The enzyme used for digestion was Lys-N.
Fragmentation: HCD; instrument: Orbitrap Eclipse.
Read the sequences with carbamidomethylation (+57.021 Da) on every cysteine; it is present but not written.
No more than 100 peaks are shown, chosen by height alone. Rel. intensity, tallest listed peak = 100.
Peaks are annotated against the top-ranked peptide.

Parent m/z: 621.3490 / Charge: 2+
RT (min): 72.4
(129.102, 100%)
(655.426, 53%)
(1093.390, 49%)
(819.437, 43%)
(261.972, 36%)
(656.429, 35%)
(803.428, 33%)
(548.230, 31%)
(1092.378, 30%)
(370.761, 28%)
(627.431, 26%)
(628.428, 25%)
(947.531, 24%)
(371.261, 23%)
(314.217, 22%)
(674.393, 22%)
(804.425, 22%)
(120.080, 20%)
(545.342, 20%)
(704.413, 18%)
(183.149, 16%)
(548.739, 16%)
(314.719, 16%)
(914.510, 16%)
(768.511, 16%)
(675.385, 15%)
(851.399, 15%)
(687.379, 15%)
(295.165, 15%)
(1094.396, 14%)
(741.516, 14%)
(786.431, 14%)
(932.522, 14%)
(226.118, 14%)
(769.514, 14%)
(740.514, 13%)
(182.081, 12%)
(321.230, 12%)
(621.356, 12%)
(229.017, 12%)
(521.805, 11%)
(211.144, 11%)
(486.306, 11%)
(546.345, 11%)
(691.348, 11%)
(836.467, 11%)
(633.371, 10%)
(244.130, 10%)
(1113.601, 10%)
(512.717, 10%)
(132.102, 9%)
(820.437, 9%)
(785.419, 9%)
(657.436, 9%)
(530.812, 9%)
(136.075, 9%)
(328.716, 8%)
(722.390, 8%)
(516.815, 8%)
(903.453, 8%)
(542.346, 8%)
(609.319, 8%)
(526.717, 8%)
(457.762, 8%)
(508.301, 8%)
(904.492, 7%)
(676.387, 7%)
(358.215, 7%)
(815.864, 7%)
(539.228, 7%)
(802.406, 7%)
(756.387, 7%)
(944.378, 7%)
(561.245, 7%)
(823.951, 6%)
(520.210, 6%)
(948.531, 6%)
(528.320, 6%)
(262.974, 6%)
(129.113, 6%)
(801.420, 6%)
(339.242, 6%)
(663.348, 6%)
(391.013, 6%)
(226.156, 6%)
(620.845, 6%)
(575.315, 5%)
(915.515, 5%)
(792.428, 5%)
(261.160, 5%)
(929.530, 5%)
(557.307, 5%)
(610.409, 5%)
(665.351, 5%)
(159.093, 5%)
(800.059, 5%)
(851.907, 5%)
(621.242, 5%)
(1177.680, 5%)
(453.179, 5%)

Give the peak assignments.
182.081 (y1), 295.165 (y2), 609.319 (y5), 756.387 (y6), 903.453 (y7), 1113.601 (y9), 557.307 (y9^2), 226.156 (b2), 339.242 (b3), 486.306 (b4), 633.371 (b5), 704.413 (b6), 819.437 (b7), 947.531 (b8), 530.812 (b9^2), 321.230 (b3-18), 687.379 (b6-17), 801.420 (b7-18), 802.406 (b7-17), 929.530 (b8-18), 521.805 (b9-18^2), 358.215 (PLF internal), 691.348 (PLFFAD internal), 120.080 (imm F), 136.075 (imm Y), 820.437 (b7 13C), 948.531 (b8 13C)

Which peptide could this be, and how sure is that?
{"KPLFFADKLY": 0.99}

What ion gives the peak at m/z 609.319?
m/z: 609.319 | Ion: y5 | Description: the last 5 residues (ADKLY), charge 1+

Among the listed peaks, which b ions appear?
b2, b3, b4, b5, b6, b7, b8 and b9.

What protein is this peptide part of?
Annexin A6 (ANXA6, P08133), residues 600 to 609.

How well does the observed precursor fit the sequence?
The calculated m/z is 621.3501, so the error is -1.7 ppm.